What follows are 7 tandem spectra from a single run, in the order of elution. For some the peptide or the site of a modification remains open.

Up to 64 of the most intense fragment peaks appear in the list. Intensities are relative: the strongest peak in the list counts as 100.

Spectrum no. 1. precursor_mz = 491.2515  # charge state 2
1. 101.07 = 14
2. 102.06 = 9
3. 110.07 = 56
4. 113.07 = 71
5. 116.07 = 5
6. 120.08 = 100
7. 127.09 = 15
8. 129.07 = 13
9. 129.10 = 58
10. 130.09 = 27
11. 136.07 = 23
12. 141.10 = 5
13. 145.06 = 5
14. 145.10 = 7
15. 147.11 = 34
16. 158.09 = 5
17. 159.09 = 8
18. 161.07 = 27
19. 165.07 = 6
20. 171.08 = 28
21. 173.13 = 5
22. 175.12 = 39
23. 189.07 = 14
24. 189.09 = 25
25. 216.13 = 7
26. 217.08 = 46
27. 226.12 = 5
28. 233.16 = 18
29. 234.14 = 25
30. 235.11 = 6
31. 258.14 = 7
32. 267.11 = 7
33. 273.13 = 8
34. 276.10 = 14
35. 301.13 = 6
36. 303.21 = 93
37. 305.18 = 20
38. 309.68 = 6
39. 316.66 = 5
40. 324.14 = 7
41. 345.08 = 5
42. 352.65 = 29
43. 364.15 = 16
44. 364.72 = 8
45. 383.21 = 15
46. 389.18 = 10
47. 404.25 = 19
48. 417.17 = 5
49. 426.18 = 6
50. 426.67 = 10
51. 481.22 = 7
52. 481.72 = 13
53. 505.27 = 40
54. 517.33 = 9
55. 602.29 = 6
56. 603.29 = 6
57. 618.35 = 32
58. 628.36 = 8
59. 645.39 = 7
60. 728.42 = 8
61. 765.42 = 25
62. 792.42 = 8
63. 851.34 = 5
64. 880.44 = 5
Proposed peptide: GMM[Oxidation]QIVASK as its M+1 isotope (0.99)
Modified residues: oxidation on M3 | Chemical formula: C40H73N11O13S2 | Intensity explained: 23% | Neutral mass: 980.488 Da (M+1 peak)
Fragment annotation:
1. 101.07 = 14 immonium Q
2. 102.06 = 9 none
3. 110.07 = 56 none
4. 113.07 = 71 none
5. 116.07 = 5 none
6. 120.08 = 100 none
7. 127.09 = 15 none
8. 129.07 = 13 none
9. 129.10 = 58 y1-H2O
10. 130.09 = 27 y1-NH3
11. 136.07 = 23 none
12. 141.10 = 5 none
13. 145.06 = 5 none
14. 145.10 = 7 none
15. 147.11 = 34 y1
16. 158.09 = 5 none
17. 159.09 = 8 none
18. 161.07 = 27 a2
19. 165.07 = 6 none
20. 171.08 = 28 none
21. 173.13 = 5 none
22. 175.12 = 39 none
23. 189.07 = 14 b2
24. 189.09 = 25 none
25. 216.13 = 7 y2-H2O
26. 217.08 = 46 none
27. 226.12 = 5 none
28. 233.16 = 18 none
29. 234.14 = 25 y2
30. 235.11 = 6 none
31. 258.14 = 7 none
32. 267.11 = 7 none
33. 273.13 = 8 none
34. 276.10 = 14 none
35. 301.13 = 6 none
36. 303.21 = 93 none
37. 305.18 = 20 y3
38. 309.68 = 6 none
39. 316.66 = 5 none
40. 324.14 = 7 none
41. 345.08 = 5 none
42. 352.65 = 29 none
43. 364.15 = 16 none
44. 364.72 = 8 none
45. 383.21 = 15 none
46. 389.18 = 10 none
47. 404.25 = 19 y4
48. 417.17 = 5 none
49. 426.18 = 6 none
50. 426.67 = 10 none
51. 481.22 = 7 none
52. 481.72 = 13 none
53. 505.27 = 40 none
54. 517.33 = 9 y5
55. 602.29 = 6 none
56. 603.29 = 6 none
57. 618.35 = 32 none
58. 628.36 = 8 y6-NH3
59. 645.39 = 7 y6
60. 728.42 = 8 none
61. 765.42 = 25 none
62. 792.42 = 8 y7
63. 851.34 = 5 none
64. 880.44 = 5 none

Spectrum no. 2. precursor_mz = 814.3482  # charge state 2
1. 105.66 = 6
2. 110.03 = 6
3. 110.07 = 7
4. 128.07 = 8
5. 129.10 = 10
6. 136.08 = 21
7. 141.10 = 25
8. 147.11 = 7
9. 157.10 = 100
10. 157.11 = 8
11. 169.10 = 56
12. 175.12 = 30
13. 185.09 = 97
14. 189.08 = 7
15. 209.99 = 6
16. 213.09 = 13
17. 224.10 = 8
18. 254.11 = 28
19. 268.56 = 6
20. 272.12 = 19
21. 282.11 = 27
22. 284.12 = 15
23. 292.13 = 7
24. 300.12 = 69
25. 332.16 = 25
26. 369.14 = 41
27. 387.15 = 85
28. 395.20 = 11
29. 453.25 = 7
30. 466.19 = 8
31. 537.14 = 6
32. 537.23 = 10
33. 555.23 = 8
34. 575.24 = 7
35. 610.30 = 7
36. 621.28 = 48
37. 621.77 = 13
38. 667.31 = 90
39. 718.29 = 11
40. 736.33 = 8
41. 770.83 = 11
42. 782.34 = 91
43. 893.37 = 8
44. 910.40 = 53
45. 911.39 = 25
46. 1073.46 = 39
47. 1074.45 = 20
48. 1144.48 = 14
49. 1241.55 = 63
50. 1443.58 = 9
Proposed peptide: SPSDPAYQN[Deamidated]GSQGYR (0.99)
Modified residues: deamidation on N9 | Chemical formula: C68H98N20O27 | Error: -5.6 ppm | Intensity explained: 88% | Neutral mass: 1626.682 Da
Fragment annotation:
1. 105.66 = 6 none
2. 110.03 = 6 none
3. 110.07 = 7 none
4. 128.07 = 8 none
5. 129.10 = 10 none
6. 136.08 = 21 immonium Y
7. 141.10 = 25 internal PA-CO
8. 147.11 = 7 none
9. 157.10 = 100 a2
10. 157.11 = 8 y1-H2O
11. 169.10 = 56 internal PA
12. 175.12 = 30 y1
13. 185.09 = 97 b2
14. 189.08 = 7 none
15. 209.99 = 6 none
16. 213.09 = 13 internal DP
17. 224.10 = 8 none
18. 254.11 = 28 b3-H2O
19. 268.56 = 6 none
20. 272.12 = 19 b3
21. 282.11 = 27 internal PSD-H2O
22. 284.12 = 15 internal DPA
23. 292.13 = 7 internal YQ
24. 300.12 = 69 internal PSD
25. 332.16 = 25 internal PAY
26. 369.14 = 41 b4-H2O
27. 387.15 = 85 b4
28. 395.20 = 11 y3
29. 453.25 = 7 none
30. 466.19 = 8 b5-H2O
31. 537.14 = 6 none
32. 537.23 = 10 y9++
33. 555.23 = 8 b6
34. 575.24 = 7 internal PAYQN[Deamidated]
35. 610.30 = 7 y5
36. 621.28 = 48 y11++
37. 621.77 = 13 none
38. 667.31 = 90 y6
39. 718.29 = 11 b7
40. 736.33 = 8 none
41. 770.83 = 11 y14++
42. 782.34 = 91 y7
43. 893.37 = 8 y8-NH3
44. 910.40 = 53 y8
45. 911.39 = 25 none
46. 1073.46 = 39 y9
47. 1074.45 = 20 none
48. 1144.48 = 14 y10
49. 1241.55 = 63 y11
50. 1443.58 = 9 y13

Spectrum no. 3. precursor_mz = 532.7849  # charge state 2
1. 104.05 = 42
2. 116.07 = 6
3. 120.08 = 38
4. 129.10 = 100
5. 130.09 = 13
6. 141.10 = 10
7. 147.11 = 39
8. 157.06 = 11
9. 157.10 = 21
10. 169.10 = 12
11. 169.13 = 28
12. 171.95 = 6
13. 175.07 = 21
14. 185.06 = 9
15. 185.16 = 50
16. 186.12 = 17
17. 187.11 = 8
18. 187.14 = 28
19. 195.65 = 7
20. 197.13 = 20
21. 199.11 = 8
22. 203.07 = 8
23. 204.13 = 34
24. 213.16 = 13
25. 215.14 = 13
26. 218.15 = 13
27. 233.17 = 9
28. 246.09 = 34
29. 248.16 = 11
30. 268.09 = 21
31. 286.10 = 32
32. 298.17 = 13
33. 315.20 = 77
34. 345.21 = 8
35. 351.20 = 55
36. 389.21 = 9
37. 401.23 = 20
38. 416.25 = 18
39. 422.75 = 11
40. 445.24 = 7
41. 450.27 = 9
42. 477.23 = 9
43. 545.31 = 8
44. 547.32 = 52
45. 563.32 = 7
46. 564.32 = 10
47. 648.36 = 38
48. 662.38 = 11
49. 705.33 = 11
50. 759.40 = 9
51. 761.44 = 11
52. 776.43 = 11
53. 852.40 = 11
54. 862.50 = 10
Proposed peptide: GVMNVFTPAK as its M+1 isotope (0.99)
Modified residues: none | Chemical formula: C48H78N12O13S | Intensity explained: 39% | Neutral mass: 1063.555 Da (M+1 peak)
Fragment annotation:
1. 104.05 = 42 immonium M
2. 116.07 = 6 none
3. 120.08 = 38 immonium F
4. 129.10 = 100 a2
5. 130.09 = 13 y1-NH3
6. 141.10 = 10 none
7. 147.11 = 39 y1
8. 157.06 = 11 none
9. 157.10 = 21 b2
10. 169.10 = 12 none
11. 169.13 = 28 none
12. 171.95 = 6 none
13. 175.07 = 21 none
14. 185.06 = 9 none
15. 185.16 = 50 none
16. 186.12 = 17 none
17. 187.11 = 8 none
18. 187.14 = 28 none
19. 195.65 = 7 none
20. 197.13 = 20 none
21. 199.11 = 8 none
22. 203.07 = 8 none
23. 204.13 = 34 none
24. 213.16 = 13 none
25. 215.14 = 13 none
26. 218.15 = 13 y2
27. 233.17 = 9 none
28. 246.09 = 34 none
29. 248.16 = 11 none
30. 268.09 = 21 none
31. 286.10 = 32 none
32. 298.17 = 13 y3-NH3
33. 315.20 = 77 y3
34. 345.21 = 8 none
35. 351.20 = 55 none
36. 389.21 = 9 none
37. 401.23 = 20 none
38. 416.25 = 18 y4
39. 422.75 = 11 none
40. 445.24 = 7 internal VFTP
41. 450.27 = 9 none
42. 477.23 = 9 none
43. 545.31 = 8 y5-H2O
44. 547.32 = 52 none
45. 563.32 = 7 y5
46. 564.32 = 10 none
47. 648.36 = 38 none
48. 662.38 = 11 y6
49. 705.33 = 11 none
50. 759.40 = 9 y7-NH3
51. 761.44 = 11 none
52. 776.43 = 11 y7
53. 852.40 = 11 none
54. 862.50 = 10 none

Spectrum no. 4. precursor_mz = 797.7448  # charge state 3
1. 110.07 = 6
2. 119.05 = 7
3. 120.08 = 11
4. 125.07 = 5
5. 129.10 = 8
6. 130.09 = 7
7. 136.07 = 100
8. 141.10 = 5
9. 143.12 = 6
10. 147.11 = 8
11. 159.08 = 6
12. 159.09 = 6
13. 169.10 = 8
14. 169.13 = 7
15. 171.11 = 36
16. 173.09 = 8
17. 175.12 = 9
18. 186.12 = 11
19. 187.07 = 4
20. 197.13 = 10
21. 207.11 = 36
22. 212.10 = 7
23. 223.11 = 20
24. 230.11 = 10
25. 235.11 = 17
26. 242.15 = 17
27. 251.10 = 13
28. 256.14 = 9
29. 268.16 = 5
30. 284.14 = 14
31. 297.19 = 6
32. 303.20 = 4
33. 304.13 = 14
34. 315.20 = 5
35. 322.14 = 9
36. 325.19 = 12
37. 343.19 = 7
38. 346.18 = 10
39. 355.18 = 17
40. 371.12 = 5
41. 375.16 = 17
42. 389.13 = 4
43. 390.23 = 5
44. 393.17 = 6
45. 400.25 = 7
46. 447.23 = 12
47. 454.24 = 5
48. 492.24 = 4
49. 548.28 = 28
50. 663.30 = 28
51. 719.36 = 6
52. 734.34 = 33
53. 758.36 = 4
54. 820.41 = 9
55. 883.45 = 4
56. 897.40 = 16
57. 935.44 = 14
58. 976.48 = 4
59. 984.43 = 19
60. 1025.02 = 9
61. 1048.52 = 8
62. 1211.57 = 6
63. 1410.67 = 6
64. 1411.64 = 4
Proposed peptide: IGATPWAVK[Carbamidomethyl]AQYIDTSNQSGVK (0.70)
Neutral mass: 2390.213 Da
Fragment annotation:
1. 110.07 = 6 none
2. 119.05 = 7 none
3. 120.08 = 11 none
4. 125.07 = 5 none
5. 129.10 = 8 y1-H2O
6. 130.09 = 7 y1-NH3
7. 136.07 = 100 immonium Y
8. 141.10 = 5 none
9. 143.12 = 6 a2
10. 147.11 = 8 y1
11. 159.08 = 6 none
12. 159.09 = 6 immonium W
13. 169.10 = 8 none
14. 169.13 = 7 none
15. 171.11 = 36 b2
16. 173.09 = 8 none
17. 175.12 = 9 none
18. 186.12 = 11 none
19. 187.07 = 4 none
20. 197.13 = 10 none
21. 207.11 = 36 none
22. 212.10 = 7 internal GAT-H2O
23. 223.11 = 20 none
24. 230.11 = 10 internal GAT
25. 235.11 = 17 none
26. 242.15 = 17 b3
27. 251.10 = 13 none
28. 256.14 = 9 none
29. 268.16 = 5 none
30. 284.14 = 14 none
31. 297.19 = 6 none
32. 303.20 = 4 y3
33. 304.13 = 14 none
34. 315.20 = 5 a4
35. 322.14 = 9 none
36. 325.19 = 12 b4-H2O
37. 343.19 = 7 b4
38. 346.18 = 10 none
39. 355.18 = 17 internal PWA
40. 371.12 = 5 none
41. 375.16 = 17 none
42. 389.13 = 4 none
43. 390.23 = 5 y4
44. 393.17 = 6 none
45. 400.25 = 7 none
46. 447.23 = 12 none
47. 454.24 = 5 internal PWAV
48. 492.24 = 4 none
49. 548.28 = 28 internal K[Carbamidomethyl]AQY
50. 663.30 = 28 none
51. 719.36 = 6 y7
52. 734.34 = 33 none
53. 758.36 = 4 none
54. 820.41 = 9 y8
55. 883.45 = 4 y16++
56. 897.40 = 16 none
57. 935.44 = 14 y9
58. 976.48 = 4 y17++
59. 984.43 = 19 none
60. 1025.02 = 9 y18++
61. 1048.52 = 8 y10
62. 1211.57 = 6 y11
63. 1410.67 = 6 y13
64. 1411.64 = 4 none

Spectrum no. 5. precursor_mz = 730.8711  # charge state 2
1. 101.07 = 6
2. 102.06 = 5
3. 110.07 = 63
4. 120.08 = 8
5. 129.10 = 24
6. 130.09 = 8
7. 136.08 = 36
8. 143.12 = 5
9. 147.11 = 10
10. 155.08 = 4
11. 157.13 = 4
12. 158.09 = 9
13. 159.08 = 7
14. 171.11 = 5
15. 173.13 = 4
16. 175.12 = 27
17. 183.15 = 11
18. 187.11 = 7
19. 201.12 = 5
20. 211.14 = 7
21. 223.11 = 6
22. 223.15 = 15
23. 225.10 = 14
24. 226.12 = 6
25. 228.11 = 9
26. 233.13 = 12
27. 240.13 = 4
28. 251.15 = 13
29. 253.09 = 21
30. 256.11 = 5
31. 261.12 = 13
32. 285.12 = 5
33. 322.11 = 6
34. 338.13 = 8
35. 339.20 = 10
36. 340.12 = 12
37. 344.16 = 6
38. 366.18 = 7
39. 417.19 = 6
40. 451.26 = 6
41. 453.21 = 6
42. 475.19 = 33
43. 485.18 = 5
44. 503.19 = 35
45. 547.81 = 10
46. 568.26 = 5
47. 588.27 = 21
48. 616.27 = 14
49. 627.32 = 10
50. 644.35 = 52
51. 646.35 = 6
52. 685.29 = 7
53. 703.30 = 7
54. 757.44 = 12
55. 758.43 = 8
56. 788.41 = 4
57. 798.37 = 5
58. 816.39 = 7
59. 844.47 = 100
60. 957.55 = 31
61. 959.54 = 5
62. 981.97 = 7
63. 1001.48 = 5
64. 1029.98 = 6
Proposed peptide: YSDHISLPIQMR as its M+1 isotope (0.99)
Modified residues: none | Chemical formula: C64H102N18O19S | Intensity explained: 77% | Neutral mass: 1459.728 Da (M+1 peak)
Fragment annotation:
1. 101.07 = 6 immonium Q
2. 102.06 = 5 none
3. 110.07 = 63 immonium H
4. 120.08 = 8 none
5. 129.10 = 24 none
6. 130.09 = 8 none
7. 136.08 = 36 immonium Y
8. 143.12 = 5 none
9. 147.11 = 10 none
10. 155.08 = 4 none
11. 157.13 = 4 none
12. 158.09 = 9 y1-NH3
13. 159.08 = 7 none
14. 171.11 = 5 none
15. 173.13 = 4 internal IS-CO
16. 175.12 = 27 y1
17. 183.15 = 11 internal LP-CO
18. 187.11 = 7 none
19. 201.12 = 5 internal IS
20. 211.14 = 7 internal LP
21. 223.11 = 6 a2
22. 223.15 = 15 internal HI-CO
23. 225.10 = 14 internal DH-CO
24. 226.12 = 6 none
25. 228.11 = 9 none
26. 233.13 = 12 none
27. 240.13 = 4 none
28. 251.15 = 13 internal HI
29. 253.09 = 21 internal DH
30. 256.11 = 5 none
31. 261.12 = 13 none
32. 285.12 = 5 none
33. 322.11 = 6 internal SDH-H2O
34. 338.13 = 8 a3
35. 339.20 = 10 internal PIQ
36. 340.12 = 12 internal SDH
37. 344.16 = 6 none
38. 366.18 = 7 internal DHI
39. 417.19 = 6 y3-NH3
40. 451.26 = 6 internal HISL
41. 453.21 = 6 internal SDHI
42. 475.19 = 33 a4
43. 485.18 = 5 b4-H2O
44. 503.19 = 35 b4
45. 547.81 = 10 y9++
46. 568.26 = 5 none
47. 588.27 = 21 a5
48. 616.27 = 14 b5
49. 627.32 = 10 y5-NH3
50. 644.35 = 52 y5
51. 646.35 = 6 none
52. 685.29 = 7 b6-H2O
53. 703.30 = 7 b6
54. 757.44 = 12 y6
55. 758.43 = 8 none
56. 788.41 = 4 none
57. 798.37 = 5 b7-H2O
58. 816.39 = 7 b7
59. 844.47 = 100 y7
60. 957.55 = 31 y8
61. 959.54 = 5 none
62. 981.97 = 7 none
63. 1001.48 = 5 none
64. 1029.98 = 6 none

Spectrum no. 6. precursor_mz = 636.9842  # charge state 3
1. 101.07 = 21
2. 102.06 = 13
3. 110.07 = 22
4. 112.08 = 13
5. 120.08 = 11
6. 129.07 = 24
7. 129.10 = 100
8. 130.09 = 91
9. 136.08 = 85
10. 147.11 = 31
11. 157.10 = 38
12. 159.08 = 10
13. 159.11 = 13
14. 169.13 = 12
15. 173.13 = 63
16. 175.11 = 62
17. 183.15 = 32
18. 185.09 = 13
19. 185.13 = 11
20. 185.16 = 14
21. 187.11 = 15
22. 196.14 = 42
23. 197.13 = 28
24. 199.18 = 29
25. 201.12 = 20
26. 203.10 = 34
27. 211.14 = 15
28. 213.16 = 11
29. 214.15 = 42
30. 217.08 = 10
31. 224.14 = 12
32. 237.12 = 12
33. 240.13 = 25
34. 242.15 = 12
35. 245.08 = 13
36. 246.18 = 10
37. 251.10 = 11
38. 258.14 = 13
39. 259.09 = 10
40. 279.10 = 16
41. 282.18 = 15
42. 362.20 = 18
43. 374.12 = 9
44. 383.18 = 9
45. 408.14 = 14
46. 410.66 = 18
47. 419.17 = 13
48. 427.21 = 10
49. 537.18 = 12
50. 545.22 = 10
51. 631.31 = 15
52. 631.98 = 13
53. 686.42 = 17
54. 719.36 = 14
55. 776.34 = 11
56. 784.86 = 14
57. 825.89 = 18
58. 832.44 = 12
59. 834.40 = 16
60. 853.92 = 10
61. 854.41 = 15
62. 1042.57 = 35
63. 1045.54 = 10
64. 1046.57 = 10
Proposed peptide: QIVTNAGDEASVVVNQVK, carrying a potassium ion in place of a proton (+37.956 Da) at an undetermined site (0.40)
Neutral mass: 1907.931 Da
Fragment annotation:
1. 101.07 = 21 a1
2. 102.06 = 13 immonium E
3. 110.07 = 22 none
4. 112.08 = 13 none
5. 120.08 = 11 none
6. 129.07 = 24 none
7. 129.10 = 100 y1-H2O
8. 130.09 = 91 y1-NH3
9. 136.08 = 85 none
10. 147.11 = 31 y1
11. 157.10 = 38 none
12. 159.08 = 10 none
13. 159.11 = 13 none
14. 169.13 = 12 none
15. 173.13 = 63 none
16. 175.11 = 62 none
17. 183.15 = 32 none
18. 185.09 = 13 none
19. 185.13 = 11 none
20. 185.16 = 14 none
21. 187.11 = 15 none
22. 196.14 = 42 none
23. 197.13 = 28 none
24. 199.18 = 29 none
25. 201.12 = 20 none
26. 203.10 = 34 none
27. 211.14 = 15 none
28. 213.16 = 11 none
29. 214.15 = 42 a2
30. 217.08 = 10 none
31. 224.14 = 12 b2-H2O
32. 237.12 = 12 none
33. 240.13 = 25 internal ASV-H2O
34. 242.15 = 12 b2
35. 245.08 = 13 none
36. 246.18 = 10 y2
37. 251.10 = 11 none
38. 258.14 = 13 internal ASV
39. 259.09 = 10 none
40. 279.10 = 16 none
41. 282.18 = 15 none
42. 362.20 = 18 none
43. 374.12 = 9 none
44. 383.18 = 9 none
45. 408.14 = 14 none
46. 410.66 = 18 none
47. 419.17 = 13 none
48. 427.21 = 10 none
49. 537.18 = 12 none
50. 545.22 = 10 none
51. 631.31 = 15 precursor-NH3+++
52. 631.98 = 13 none
53. 686.42 = 17 y6
54. 719.36 = 14 none
55. 776.34 = 11 none
56. 784.86 = 14 none
57. 825.89 = 18 y16-NH3++
58. 832.44 = 12 none
59. 834.40 = 16 y16++
60. 853.92 = 10 none
61. 854.41 = 15 none
62. 1042.57 = 35 none
63. 1045.54 = 10 none
64. 1046.57 = 10 none

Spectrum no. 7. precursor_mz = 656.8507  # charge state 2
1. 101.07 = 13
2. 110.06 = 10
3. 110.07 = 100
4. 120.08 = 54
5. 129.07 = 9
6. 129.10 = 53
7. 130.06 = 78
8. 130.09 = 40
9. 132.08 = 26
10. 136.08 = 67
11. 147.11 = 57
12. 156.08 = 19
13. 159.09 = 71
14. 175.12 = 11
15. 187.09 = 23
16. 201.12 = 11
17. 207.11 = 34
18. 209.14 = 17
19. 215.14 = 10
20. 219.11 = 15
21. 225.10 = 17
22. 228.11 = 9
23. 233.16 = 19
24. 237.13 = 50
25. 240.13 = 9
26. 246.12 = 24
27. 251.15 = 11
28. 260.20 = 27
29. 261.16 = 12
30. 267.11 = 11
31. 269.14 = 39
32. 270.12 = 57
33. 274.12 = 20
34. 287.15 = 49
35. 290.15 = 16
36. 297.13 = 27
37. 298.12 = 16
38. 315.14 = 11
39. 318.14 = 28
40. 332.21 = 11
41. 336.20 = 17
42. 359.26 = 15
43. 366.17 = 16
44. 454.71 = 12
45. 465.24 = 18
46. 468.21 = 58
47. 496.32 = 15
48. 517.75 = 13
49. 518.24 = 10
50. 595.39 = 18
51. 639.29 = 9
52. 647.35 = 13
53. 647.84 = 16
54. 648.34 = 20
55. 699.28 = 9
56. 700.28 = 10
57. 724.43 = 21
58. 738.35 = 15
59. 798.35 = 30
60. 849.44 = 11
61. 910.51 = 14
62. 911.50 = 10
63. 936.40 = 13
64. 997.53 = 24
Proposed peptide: QWSWEVHVIK as its M+1 isotope (0.99)
Modified residues: none | Chemical formula: C63H90N16O15 | Intensity explained: 58% | Neutral mass: 1311.687 Da (M+1 peak)
Fragment annotation:
1. 101.07 = 13 a1
2. 110.06 = 10 none
3. 110.07 = 100 immonium H
4. 120.08 = 54 none
5. 129.07 = 9 none
6. 129.10 = 53 y1-H2O
7. 130.06 = 78 none
8. 130.09 = 40 y1-NH3
9. 132.08 = 26 none
10. 136.08 = 67 none
11. 147.11 = 57 y1
12. 156.08 = 19 none
13. 159.09 = 71 immonium W
14. 175.12 = 11 none
15. 187.09 = 23 none
16. 201.12 = 11 none
17. 207.11 = 34 none
18. 209.14 = 17 internal VH-CO
19. 215.14 = 10 none
20. 219.11 = 15 none
21. 225.10 = 17 none
22. 228.11 = 9 none
23. 233.16 = 19 none
24. 237.13 = 50 internal VH
25. 240.13 = 9 none
26. 246.12 = 24 internal WS-CO
27. 251.15 = 11 none
28. 260.20 = 27 y2
29. 261.16 = 12 none
30. 267.11 = 11 none
31. 269.14 = 39 none
32. 270.12 = 57 none
33. 274.12 = 20 internal WS
34. 287.15 = 49 a2
35. 290.15 = 16 none
36. 297.13 = 27 b2-H2O
37. 298.12 = 16 b2-NH3
38. 315.14 = 11 b2
39. 318.14 = 28 none
40. 332.21 = 11 none
41. 336.20 = 17 internal VHV
42. 359.26 = 15 y3
43. 366.17 = 16 internal EVH
44. 454.71 = 12 none
45. 465.24 = 18 internal EVHV
46. 468.21 = 58 b7-H2O++
47. 496.32 = 15 y4
48. 517.75 = 13 b8-H2O++
49. 518.24 = 10 b8-NH3++
50. 595.39 = 18 y5
51. 639.29 = 9 none
52. 647.35 = 13 precursor-H2O++
53. 647.84 = 16 precursor-NH3++
54. 648.34 = 20 precursor-NH3++ iso1
55. 699.28 = 9 b5-H2O
56. 700.28 = 10 b5-NH3
57. 724.43 = 21 y6
58. 738.35 = 15 none
59. 798.35 = 30 b6-H2O
60. 849.44 = 11 none
61. 910.51 = 14 y7
62. 911.50 = 10 none
63. 936.40 = 13 b7-NH3
64. 997.53 = 24 y8

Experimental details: Enzyme used for proteolysis: trypsin. Acquisition: HCD on Q Exactive.